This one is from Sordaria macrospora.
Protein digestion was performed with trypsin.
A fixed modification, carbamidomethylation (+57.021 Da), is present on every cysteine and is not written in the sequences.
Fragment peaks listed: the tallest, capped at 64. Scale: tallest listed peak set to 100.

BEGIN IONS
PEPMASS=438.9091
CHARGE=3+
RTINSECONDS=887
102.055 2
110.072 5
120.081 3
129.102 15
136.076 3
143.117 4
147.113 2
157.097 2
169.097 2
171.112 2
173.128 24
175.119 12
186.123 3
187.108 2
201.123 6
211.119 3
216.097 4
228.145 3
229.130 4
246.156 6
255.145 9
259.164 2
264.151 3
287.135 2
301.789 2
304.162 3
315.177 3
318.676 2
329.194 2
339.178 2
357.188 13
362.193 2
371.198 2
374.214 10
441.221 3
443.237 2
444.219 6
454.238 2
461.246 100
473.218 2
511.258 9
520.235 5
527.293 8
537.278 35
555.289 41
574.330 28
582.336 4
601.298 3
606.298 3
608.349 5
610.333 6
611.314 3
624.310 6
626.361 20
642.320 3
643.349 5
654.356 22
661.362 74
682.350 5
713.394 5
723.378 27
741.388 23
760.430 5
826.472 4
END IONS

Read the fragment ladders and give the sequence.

The precursor has m/z 438.9091 and charge 3+, which gives a neutral mass of 1313.705 Da.

y ladder (C-terminus first), start = water + proton (19.018):
y1 175.119: +156.101 = R
y2 246.156: +71.037 = A
y3 374.214: +128.058 = Q
y4 461.246: +87.032 = S
y5 574.330: +113.084 = L/I
y6 661.362: +87.032 = S
y7 760.430: +99.068 = V
Step from the final y ion to the whole peptide (MH+): 554.28 = a gap that this step does not resolve

The b series goes from the N-terminus, and its starting value is a proton (1.007):
b2 228.145: +227.138 = perhaps A + R, or L/I + N, or Q + V (order unknown)
b3 357.188: +129.043 = E
b4 454.238: +97.050 = P
b5 555.289: +101.051 = T
b6 654.356: +99.067 = V
b7 741.388: +87.032 = S

These steps get as far as [227.138 Da]EPTVSLSQAR, leaving the gaps open. Any L could be I.

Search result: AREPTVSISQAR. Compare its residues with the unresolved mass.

227.138 = AR (calculated 227.138)
The peptide's calculated mass is 1313.705 Da.

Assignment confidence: 0.99
Identified fragments:
mz,ion
461.246,y4
661.362,y6
555.289,b5
537.278,b5-H2O
574.330,y5
723.378,b7-H2O
173.128,int. TV-CO
741.388,b7
654.356,b6
626.361,a6
357.188,b3
175.119,y1
374.214,y3
527.293,a5
201.123,int. TV
444.219,y4-NH3
246.156,y2
760.430,y7
643.349,y6-H2O
713.394,a7
216.097,int. SQ
229.130,y2-NH3
211.119,b2-NH3
228.145,b2
454.238,b4
287.135,int. SQA
187.108,int. VS
371.198,b7++
102.055,Imm-E
362.193,b7-H2O++
443.237,y4-H2O
339.178,b3-H2O
329.194,a3
318.676,b6-H2O++
169.097,int. VS-H2O